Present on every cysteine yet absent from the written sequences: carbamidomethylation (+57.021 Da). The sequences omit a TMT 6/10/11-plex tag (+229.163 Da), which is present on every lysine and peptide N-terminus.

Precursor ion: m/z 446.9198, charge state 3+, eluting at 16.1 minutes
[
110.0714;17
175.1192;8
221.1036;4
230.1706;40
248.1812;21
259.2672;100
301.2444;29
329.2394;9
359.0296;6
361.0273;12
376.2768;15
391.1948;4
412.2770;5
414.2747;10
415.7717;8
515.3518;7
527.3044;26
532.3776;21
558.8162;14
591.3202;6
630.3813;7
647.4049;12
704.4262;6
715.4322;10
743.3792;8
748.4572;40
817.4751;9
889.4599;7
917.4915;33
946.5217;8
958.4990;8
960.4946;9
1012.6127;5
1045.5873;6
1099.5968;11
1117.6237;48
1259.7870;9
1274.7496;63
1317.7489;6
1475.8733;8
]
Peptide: VM[+15.9949]DTDRK (confidence 99%)
Modifications: oxidation on M2
Chemical formula: C50[13C]8H101N13[15N]2O18S
Calculated monoisotopic mass: 1337.7379 Da
Explained intensity: 34%
Source protein: Sporulation protein YdcC (ydcC, P96619)
Position in protein: 179-185
Neutral mass: 1337.738 Da
Residues whose order the peaks leave open: M2-D3
Fragment ions: 376.2768 (y1), 532.3776 (y2), 647.4049 (y3), 748.4572 (y4), 329.2394 (b1), 515.3518 (y2-NH3), 630.3813 (y3-NH3), 946.5217 (y6-CH4SO), 412.2770 (b2-CH4SO), 527.3044 (b3-CH4SO), 743.3792 (b5-CH4SO), 301.2444 (a1), 230.1706 (cleaved tag)

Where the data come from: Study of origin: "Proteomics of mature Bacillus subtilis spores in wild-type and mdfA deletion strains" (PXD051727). Organism: Bacillus subtilis PY79. Cleavage enzyme: trypsin. The data come from Orbitrap Fusion.